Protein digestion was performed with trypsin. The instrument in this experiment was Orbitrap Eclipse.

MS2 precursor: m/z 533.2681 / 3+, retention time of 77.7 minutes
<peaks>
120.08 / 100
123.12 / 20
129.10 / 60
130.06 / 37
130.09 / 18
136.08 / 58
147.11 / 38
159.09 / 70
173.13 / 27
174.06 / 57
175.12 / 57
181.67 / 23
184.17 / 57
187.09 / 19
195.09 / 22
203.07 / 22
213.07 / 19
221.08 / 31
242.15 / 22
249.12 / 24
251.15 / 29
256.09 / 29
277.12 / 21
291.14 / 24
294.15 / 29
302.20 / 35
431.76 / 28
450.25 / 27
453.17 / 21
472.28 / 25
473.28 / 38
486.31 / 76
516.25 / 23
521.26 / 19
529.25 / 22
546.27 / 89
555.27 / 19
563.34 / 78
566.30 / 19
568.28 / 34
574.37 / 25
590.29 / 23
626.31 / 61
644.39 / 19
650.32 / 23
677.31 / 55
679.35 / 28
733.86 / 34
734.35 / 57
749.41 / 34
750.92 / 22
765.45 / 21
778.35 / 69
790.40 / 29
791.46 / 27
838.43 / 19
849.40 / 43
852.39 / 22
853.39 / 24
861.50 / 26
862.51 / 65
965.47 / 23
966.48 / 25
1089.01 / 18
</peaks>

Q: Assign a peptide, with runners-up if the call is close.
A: LHAAGLWATMQQDR (confidence 99%)

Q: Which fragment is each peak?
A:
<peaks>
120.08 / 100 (unassigned)
123.12 / 20 (unassigned)
129.10 / 60 (unassigned)
130.06 / 37 (unassigned)
130.09 / 18 (unassigned)
136.08 / 58 (unassigned)
147.11 / 38 (unassigned)
159.09 / 70 (Imm-W)
173.13 / 27 (unassigned)
174.06 / 57 (unassigned)
175.12 / 57 (y1+)
181.67 / 23 (unassigned)
184.17 / 57 (unassigned)
187.09 / 19 (unassigned)
195.09 / 22 (unassigned)
203.07 / 22 (unassigned)
213.07 / 19 (unassigned)
221.08 / 31 (unassigned)
242.15 / 22 (unassigned)
249.12 / 24 (unassigned)
251.15 / 29 (b2+)
256.09 / 29 (unassigned)
277.12 / 21 (unassigned)
291.14 / 24 (unassigned)
294.15 / 29 (unassigned)
302.20 / 35 (unassigned)
431.76 / 28 (unassigned)
450.25 / 27 (b5+)
453.17 / 21 (unassigned)
472.28 / 25 (unassigned)
473.28 / 38 (unassigned)
486.31 / 76 (unassigned)
516.25 / 23 (unassigned)
521.26 / 19 (unassigned)
529.25 / 22 (y4-NH3+)
546.27 / 89 (y4+)
555.27 / 19 (unassigned)
563.34 / 78 (b6+)
566.30 / 19 (unassigned)
568.28 / 34 (unassigned)
574.37 / 25 (unassigned)
590.29 / 23 (unassigned)
626.31 / 61 (unassigned)
644.39 / 19 (unassigned)
650.32 / 23 (unassigned)
677.31 / 55 (y5+)
679.35 / 28 (unassigned)
733.86 / 34 (y13-H2O++)
734.35 / 57 (y13-NH3++)
749.41 / 34 (b7+)
750.92 / 22 (unassigned)
765.45 / 21 (unassigned)
778.35 / 69 (y6+)
790.40 / 29 (unassigned)
791.46 / 27 (unassigned)
838.43 / 19 (unassigned)
849.40 / 43 (y7+)
852.39 / 22 (unassigned)
853.39 / 24 (unassigned)
861.50 / 26 (unassigned)
862.51 / 65 (unassigned)
965.47 / 23 (unassigned)
966.48 / 25 (unassigned)
1089.01 / 18 (unassigned)
</peaks>

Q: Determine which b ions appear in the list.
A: b2, b5, b6 and b7.